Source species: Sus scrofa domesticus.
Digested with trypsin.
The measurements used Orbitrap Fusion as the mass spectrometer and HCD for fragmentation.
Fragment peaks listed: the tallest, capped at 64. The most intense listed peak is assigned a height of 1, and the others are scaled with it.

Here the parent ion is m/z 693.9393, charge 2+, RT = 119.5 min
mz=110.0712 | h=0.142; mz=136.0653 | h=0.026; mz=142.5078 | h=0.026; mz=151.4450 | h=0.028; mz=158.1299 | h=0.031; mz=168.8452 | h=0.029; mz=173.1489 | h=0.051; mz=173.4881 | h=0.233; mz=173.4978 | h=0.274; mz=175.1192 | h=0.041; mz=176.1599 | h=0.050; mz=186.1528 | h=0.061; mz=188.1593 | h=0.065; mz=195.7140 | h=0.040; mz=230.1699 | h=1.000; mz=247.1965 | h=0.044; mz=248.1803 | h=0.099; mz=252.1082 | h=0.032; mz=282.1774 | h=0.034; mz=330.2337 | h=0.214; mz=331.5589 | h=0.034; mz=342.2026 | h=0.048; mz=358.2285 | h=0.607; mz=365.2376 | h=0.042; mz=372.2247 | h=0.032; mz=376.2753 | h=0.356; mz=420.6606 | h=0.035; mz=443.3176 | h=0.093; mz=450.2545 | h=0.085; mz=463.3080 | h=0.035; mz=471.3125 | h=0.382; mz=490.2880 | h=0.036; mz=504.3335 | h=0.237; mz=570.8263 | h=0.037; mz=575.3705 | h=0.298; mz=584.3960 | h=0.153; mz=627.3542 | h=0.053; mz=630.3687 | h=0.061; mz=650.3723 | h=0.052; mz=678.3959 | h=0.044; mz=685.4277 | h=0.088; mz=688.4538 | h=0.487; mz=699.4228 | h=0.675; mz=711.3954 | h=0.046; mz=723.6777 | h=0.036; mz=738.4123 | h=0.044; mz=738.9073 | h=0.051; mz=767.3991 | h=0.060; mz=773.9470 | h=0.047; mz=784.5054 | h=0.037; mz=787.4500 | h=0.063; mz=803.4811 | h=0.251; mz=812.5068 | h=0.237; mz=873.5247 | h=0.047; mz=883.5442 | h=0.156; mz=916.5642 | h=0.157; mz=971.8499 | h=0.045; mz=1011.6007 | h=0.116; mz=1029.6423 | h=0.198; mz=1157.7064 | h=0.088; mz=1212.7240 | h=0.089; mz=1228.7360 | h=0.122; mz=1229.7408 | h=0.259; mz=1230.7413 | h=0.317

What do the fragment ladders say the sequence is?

The 2+ precursor at m/z 693.9393 corresponds to a neutral mass of 1385.864 Da.

y ladder from the C-terminus, baseline water + proton = 19.018:
y1 376.2753: +357.2575 = K(+229.16)
y2 504.3335: +128.0582 = Q
y3 575.3705: +71.0370 = A
y4 688.4538: +113.0833 = L/I
y5 803.4811: +115.0273 = D
y6 916.5642: +113.0831 = L/I
y7 1029.6423: +113.0781 = L/I
Delta (MH+ - last y): 357.23 = Q with the terminal +229.16

b-ion ladder, read starting at the N-terminus, from a single proton (1.007):
b1 358.2285: +357.2212 = Q with the terminal +229.16
b2 471.3125: +113.0840 = L/I
b3 584.3960: +113.0835 = L/I
b4 699.4228: +115.0268 = D
b5 812.5068: +113.0840 = L/I
b6 883.5442: +71.0374 = A
b7 1011.6007: +128.0565 = Q
Subtracting water and the last b ion from MH+: 357.26 = K(+229.16)

Record: peptide (tmt)-QLLDLAQK(tmt), matched; mass 1385.865 Da, calculated. The masses do not tell L from I, so that choice is not read from the ladders.

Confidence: confident, 99%
Assignments:
* 230.1699 = tag ion
* 330.2337 = a1
* 342.2026 = int. LLD
* 358.2285 = b1
* 376.2753 = y1
* 443.3176 = a2
* 471.3125 = b2
* 504.3335 = y2
* 575.3705 = y3
* 584.3960 = b3
* 685.4277 = parent-NH3²⁺
* 688.4538 = y4
* 699.4228 = b4
* 803.4811 = y5
* 812.5068 = b5
* 883.5442 = b6
* 916.5642 = y6
* 1011.6007 = b7
* 1029.6423 = y7